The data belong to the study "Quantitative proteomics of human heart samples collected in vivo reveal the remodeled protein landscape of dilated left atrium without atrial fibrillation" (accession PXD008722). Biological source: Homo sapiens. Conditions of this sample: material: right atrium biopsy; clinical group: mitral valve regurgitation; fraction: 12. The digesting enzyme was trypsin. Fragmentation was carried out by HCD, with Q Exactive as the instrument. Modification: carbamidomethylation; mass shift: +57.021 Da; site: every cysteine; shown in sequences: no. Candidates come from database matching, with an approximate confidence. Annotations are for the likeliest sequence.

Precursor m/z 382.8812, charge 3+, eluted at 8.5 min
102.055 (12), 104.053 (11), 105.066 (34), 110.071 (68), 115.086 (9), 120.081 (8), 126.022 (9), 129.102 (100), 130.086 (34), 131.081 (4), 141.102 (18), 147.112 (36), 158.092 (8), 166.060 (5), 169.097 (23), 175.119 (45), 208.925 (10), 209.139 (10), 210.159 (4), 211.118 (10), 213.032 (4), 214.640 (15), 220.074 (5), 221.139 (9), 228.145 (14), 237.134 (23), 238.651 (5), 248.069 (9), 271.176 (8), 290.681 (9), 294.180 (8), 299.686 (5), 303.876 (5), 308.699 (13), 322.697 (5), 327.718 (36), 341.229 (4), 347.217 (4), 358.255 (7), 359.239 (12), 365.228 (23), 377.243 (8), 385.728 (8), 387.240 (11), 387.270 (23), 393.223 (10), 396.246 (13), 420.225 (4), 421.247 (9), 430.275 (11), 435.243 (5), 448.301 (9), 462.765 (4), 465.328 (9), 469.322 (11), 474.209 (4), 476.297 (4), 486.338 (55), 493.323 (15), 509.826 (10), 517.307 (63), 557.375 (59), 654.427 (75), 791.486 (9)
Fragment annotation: y1 147.112 | y4 420.225 | b2 228.145 | b3 341.229 | b4 469.322 | b5++ 299.686 | b8++ 435.243 | y1-H2O 129.102 | y1-NH3 130.086 | b2-NH3 211.118 | b5-H2O++ 290.681 | immonium E 102.055 | immonium M 104.053
Best hit: ARLKEEAAMK
Conf.: 90%
Alternatives: -
Theoretical neutral mass: 1145.6227 Da
Backbone bonds with an ion: 7 of 9
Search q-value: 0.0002
Taxon: Homo sapiens